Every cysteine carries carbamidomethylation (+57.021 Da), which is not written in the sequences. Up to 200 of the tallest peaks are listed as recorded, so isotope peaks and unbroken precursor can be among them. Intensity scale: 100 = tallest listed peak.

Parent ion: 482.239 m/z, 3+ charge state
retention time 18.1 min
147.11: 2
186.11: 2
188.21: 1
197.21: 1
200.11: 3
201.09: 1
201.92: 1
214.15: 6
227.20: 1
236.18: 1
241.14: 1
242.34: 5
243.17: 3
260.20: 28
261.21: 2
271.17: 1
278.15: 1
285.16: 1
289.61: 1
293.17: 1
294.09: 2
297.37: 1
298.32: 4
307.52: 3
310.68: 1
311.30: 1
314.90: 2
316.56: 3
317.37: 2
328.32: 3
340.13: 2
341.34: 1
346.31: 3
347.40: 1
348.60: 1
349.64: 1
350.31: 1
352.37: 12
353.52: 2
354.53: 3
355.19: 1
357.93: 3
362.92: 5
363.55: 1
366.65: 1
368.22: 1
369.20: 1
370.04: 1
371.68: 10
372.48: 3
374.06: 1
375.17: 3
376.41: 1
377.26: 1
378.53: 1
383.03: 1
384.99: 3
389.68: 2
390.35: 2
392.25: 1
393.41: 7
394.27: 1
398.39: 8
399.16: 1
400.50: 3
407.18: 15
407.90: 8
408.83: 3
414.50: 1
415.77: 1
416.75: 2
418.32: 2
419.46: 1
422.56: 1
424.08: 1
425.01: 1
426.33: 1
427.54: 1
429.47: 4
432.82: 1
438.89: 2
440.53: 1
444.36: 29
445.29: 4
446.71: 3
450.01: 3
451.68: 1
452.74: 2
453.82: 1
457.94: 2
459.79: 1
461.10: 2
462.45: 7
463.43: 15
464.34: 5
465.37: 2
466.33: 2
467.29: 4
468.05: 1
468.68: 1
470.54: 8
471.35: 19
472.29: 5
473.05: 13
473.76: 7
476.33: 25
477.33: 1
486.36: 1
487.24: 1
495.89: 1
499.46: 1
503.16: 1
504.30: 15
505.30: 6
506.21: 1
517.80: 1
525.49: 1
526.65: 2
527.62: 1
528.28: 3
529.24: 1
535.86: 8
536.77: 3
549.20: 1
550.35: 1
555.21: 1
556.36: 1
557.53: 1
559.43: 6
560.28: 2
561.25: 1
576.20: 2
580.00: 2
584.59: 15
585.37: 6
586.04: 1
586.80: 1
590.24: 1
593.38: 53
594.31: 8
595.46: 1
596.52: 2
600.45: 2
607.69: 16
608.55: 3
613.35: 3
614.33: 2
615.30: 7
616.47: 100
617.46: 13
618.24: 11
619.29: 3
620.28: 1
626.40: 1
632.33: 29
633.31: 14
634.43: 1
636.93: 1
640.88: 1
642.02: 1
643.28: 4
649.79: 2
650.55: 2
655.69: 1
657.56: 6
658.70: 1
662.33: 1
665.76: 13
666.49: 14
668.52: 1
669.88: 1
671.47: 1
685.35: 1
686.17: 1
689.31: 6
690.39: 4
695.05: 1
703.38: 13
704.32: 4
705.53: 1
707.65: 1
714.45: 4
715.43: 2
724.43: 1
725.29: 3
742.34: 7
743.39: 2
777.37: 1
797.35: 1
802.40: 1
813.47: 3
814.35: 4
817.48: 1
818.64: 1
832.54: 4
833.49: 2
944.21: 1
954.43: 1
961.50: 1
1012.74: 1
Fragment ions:
616.47	y10²⁺
593.38	b11²⁺
444.36	y11³⁺
632.33	y5
260.20	y2
476.33	p-H2O³⁺
471.35	b9²⁺
463.43	y12³⁺
407.18	b8²⁺
504.30	y4
633.31	y5 isotope
703.38	y6
665.76	y11²⁺
352.37	y6²⁺
371.68	b7²⁺
398.39	b8-H2O²⁺
742.34	b7
214.15	b3
505.30	y4 isotope
704.32	y6 isotope
832.54	y7
813.47	b8
613.35	b6
375.17	y3
147.11	y1
743.39	b7 isotope
833.49	y7 isotope
Top candidate: GGVNREEAQEDLK (confident)
Mods: none
Molecular formula: C58H97N19O24
Bond coverage: 10 of 12
Observed mass: 1443.695 Da
Residues the ladder does not order: N4-E6

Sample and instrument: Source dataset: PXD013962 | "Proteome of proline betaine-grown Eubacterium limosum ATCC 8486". Source species: Eubacterium limosum. The proteins were cleaved with trypsin. Mass spectrometer: Orbitrap Fusion. Fragments were measured at unit resolution, so match them within 0.5 m/z.